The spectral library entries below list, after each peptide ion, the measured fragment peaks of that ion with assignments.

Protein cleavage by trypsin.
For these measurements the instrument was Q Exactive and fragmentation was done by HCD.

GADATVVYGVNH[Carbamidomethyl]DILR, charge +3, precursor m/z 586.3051
100.112;7
101.071;86 = a2
102.055;18
104.053;7
110.071;30 = immonium H
120.081;82
127.086;9
129.065;67 = b2
129.102;54 = internal-GV-CO
130.086;10
136.075;100 = immonium Y
143.117;18
147.076;7
147.112;22
150.258;5
155.081;17 = internal-AT-H2O
155.117;8
157.097;11 = internal-GV
158.092;10 = y1-NH3
159.076;17 = internal-AD-CO
159.091;10
166.086;6
169.096;6
171.148;10 = internal-VV-CO
173.092;7 = internal-AT
173.128;52 = internal-TV-CO
175.118;58 = y1
177.102;6
183.112;22 = internal-TV-H2O
186.124;6
187.070;19 = internal-AD
197.127;7
199.143;6 = internal-VV
199.180;6
200.138;8
201.123;49 = internal-TV
215.138;12
235.144;8
243.133;6
244.093;64 = b3
254.149;11
260.159;11
270.107;26 = internal-DAT-H2O
287.133;8 = a4
288.118;20 = internal-DAT
288.203;20 = y2
310.211;11
315.127;8 = b4
320.159;9 = internal-VYG
327.130;7
355.700;9 = y5++
369.177;9
401.284;26 = y3
404.254;9
412.722;21 = y6++
473.257;7
490.766;29 = y8++
492.253;6
516.311;18 = y4
563.777;7 = y9-NH3++
568.349;9
572.300;73 = y9++
621.309;7
621.835;44 = y10++
622.321;24
671.365;21 = y11++
710.387;11 = y5
722.388;8
767.374;7
787.433;6
824.434;29 = y6
857.404;8
923.484;8
980.523;59 = y8
1143.583;56 = y9
1144.603;33
1242.643;10 = y10
1243.647;19
Confidence: 90%